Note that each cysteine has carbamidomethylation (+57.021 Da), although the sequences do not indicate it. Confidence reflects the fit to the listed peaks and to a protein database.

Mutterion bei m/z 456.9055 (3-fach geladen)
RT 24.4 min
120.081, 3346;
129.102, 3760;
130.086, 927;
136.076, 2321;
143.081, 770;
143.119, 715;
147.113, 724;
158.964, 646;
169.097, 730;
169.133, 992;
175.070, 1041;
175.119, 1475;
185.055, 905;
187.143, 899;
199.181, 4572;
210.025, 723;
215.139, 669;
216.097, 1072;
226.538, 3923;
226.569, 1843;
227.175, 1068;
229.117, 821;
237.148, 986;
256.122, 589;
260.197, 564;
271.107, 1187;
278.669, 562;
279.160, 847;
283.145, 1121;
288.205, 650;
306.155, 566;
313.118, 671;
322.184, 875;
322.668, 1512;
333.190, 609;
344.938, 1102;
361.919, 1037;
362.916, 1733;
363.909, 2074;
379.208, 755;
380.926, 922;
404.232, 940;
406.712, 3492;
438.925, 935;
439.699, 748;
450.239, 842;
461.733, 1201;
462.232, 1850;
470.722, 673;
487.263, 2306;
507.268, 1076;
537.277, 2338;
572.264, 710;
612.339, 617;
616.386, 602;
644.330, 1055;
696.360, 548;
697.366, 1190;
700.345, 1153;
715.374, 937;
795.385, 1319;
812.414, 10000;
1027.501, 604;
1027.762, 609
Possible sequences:
1) LLDSQPAHQGFR (99%)
Mods: none; Theoretical neutral mass: 1367.6946 Da; Share of listed intensity explained: 39%; Backbone bonds with an ion: 9 of 11; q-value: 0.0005; Protein match: CHAT domain-containing protein (FOMPIDRAFT_83684, S8FYU5); Observed mass: 1367.695 Da; Termini: one end was not made by the enzyme; Order taken from the database: S4-Q5
Ions assigned:
m/z 812.414: y7
m/z 199.181: a2
m/z 406.712: y7++
m/z 120.081: imm. F
m/z 462.232: y8-NH3++
m/z 322.668: y5++
m/z 175.119: y1
m/z 795.385: y7-NH3
m/z 507.268: y4
m/z 227.175: b2
m/z 644.330: y5
m/z 715.374: y6
m/z 322.184: y2
m/z 379.208: y3
m/z 1027.501: y9
m/z 306.155: internal PAH

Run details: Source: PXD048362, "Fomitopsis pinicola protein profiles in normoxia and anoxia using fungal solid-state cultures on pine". Sample from Fomitopsis pinicola. The digestion used trypsin. Measurements were performed with Orbitrap Exploris 480 as the instrument.